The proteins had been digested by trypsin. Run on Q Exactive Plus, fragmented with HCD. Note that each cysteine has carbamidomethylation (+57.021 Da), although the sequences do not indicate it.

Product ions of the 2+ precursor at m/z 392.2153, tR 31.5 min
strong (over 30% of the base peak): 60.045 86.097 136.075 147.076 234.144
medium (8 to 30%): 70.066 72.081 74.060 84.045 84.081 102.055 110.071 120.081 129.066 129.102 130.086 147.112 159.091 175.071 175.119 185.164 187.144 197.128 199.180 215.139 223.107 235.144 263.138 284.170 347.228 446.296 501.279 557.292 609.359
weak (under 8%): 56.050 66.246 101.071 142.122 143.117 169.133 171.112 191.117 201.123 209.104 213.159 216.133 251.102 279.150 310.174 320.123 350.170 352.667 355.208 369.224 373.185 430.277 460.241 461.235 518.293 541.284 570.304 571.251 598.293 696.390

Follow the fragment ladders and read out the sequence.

Precursor record: m/z 392.2153 | charge 2+ | neutral mass 782.416 Da.

y series | from C-terminus | start H2O + H+ (19.018):
y1 147.112: +128.094 = K
y2 234.144: +87.032 = S
y3 347.228: +113.084 = L/I
y4 446.296: +99.068 = V
y5 609.359: +163.063 = Y
y6 696.390: +87.031 = S
MH+ - last y ion: 87.03 = S

With a calculated mass of 782.417 Da, SSYVLSK is the matched peptide. Caveat: nothing in these steps tells L from I.

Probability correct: 0.99
Peak identities:
60.045: a1
72.081: imm V
84.081: imm K-NH3
86.097: imm L/I
129.102: y1-H2O
130.086: y1-NH3
136.075: imm Y
147.076: a2
147.112: y1
175.071: b2
185.164: VL-CO internal
201.123: LS internal
213.159: VL internal
215.139: y4-NH3(2+)
216.133: y2-H2O
223.107: SY-CO internal
234.144: y2
235.144: YV-CO internal
251.102: SY internal
263.138: YV internal
320.123: b3-H2O
347.228: y3
350.170: SYV internal
446.296: y4
609.359: y5
696.390: y6